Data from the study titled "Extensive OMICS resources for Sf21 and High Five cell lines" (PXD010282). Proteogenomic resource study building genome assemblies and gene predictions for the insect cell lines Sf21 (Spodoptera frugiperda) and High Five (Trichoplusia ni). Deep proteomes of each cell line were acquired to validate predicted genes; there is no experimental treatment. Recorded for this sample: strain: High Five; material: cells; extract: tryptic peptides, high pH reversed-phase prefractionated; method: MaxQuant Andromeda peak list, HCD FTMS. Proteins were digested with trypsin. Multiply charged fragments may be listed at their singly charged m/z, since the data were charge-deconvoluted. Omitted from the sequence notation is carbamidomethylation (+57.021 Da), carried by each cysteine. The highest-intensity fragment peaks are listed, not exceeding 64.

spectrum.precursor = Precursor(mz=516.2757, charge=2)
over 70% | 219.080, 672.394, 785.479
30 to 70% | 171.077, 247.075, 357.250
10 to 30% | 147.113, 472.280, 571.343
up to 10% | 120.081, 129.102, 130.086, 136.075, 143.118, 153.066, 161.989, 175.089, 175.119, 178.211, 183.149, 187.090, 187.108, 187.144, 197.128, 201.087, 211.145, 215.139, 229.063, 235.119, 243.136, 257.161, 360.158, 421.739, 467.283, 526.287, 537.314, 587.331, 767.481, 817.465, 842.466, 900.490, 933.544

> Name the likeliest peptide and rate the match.
DMLTVDPLK
Probability: 0.99

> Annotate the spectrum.
672.394 [y6+], 785.479 [y7+], 219.080 [a2+], 357.250 [y3+], 247.075 [b2+], 571.343 [y5+], 472.280 [y4+], 147.113 [y1+], 215.139 [int(LT)], 129.102 [y1-H2O+], 211.145 [int(PL)], 197.128 [int(LT-H2O)], 183.149 [int(PL-CO)], 360.158 [b3+], 229.063 [b2-H2O+], 187.144 [int(LT-CO)], 130.086 [y1-NH3+]